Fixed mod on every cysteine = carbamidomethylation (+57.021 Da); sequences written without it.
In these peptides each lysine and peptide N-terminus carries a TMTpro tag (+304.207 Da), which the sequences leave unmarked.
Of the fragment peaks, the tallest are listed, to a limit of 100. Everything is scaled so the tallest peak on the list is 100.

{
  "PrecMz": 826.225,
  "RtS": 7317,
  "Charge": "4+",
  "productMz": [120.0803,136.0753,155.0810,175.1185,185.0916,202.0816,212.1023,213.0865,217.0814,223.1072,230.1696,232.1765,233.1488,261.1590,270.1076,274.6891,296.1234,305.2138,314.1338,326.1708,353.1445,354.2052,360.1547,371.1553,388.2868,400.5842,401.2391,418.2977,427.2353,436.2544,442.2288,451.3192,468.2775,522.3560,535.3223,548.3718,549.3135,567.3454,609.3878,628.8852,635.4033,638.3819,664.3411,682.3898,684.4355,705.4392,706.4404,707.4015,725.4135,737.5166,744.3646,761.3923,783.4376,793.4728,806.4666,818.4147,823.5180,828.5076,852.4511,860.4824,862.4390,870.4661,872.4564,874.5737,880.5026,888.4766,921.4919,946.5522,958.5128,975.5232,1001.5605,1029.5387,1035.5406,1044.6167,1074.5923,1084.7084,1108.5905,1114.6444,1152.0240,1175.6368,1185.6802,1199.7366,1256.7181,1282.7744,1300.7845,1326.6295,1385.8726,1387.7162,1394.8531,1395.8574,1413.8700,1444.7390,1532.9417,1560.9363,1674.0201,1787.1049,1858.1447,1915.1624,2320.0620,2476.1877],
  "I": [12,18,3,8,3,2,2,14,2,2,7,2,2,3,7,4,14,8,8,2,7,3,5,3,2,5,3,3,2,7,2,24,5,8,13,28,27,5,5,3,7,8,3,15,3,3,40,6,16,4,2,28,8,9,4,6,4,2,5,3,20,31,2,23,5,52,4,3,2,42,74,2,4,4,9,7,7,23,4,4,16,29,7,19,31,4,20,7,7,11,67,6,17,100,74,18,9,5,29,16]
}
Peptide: KHPLDTLFLLAGPDTVLTPDFLNR
Confidence: confident, 99%
Calculated mass: 3300.8731 Da
Share of listed intensity explained: 61%
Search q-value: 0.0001
Protein: Chondroitin sulfate synthase 2 (Chpf, Q6IQX7)
Location: 603-626
Species: Mus musculus
Measured neutral mass: 3300.871 Da
Identified fragments: y1+ +R at 175.1185 | y4+ +FLN at 549.3135 | y5+ +D at 664.3411 | y6+ +P at 761.3923 | y7+ +T at 862.4390 | y8+ +L at 975.5232 | y9+ +V at 1074.5923 | y10+ +T at 1175.6368 | y12+ +PD at 1387.7162 | y13+ +G at 1444.7390 | y18++ at 1001.5605 | b1+ +K at 737.5166 | b2+ +H at 874.5737 | b4+ +PL at 1084.7084 | b5+ +D at 1199.7366 | b5+++ at 400.5842 | b6+ +T at 1300.7845 | b7+ +L at 1413.8700 | b8+ +F at 1560.9363 | b9+ +L at 1674.0201 | b10+ +L at 1787.1049 | b11+ +A at 1858.1447 | b12+ +G at 1915.1624 | b15++ +PDT at 1114.6444 | y6-NH3+ at 744.3646 | b6-H2O+ at 1282.7744 | b7-H2O+ at 1395.8574 | b9-H2O++ at 828.5076 | a7+ at 1385.8726 | a8+ at 1532.9417 | internal-GP at 155.0810 | internal-PD-CO at 185.0916 | internal-PD at 213.0865 | internal-DT at 217.0814 | internal-LF at 261.1590 | internal-GPD at 270.1076 | internal-PDT-H2O at 296.1234 | internal-PDT at 314.1338 | internal-PLD at 326.1708 | internal-PDF at 360.1547 | internal-GPDT at 371.1553 | F immonium at 120.0803 | whole tag at 305.2138

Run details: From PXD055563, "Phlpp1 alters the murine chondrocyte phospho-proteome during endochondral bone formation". The sample is from Mus musculus. The digestion used trypsin. The peptides were measured on Orbitrap Fusion Lumos.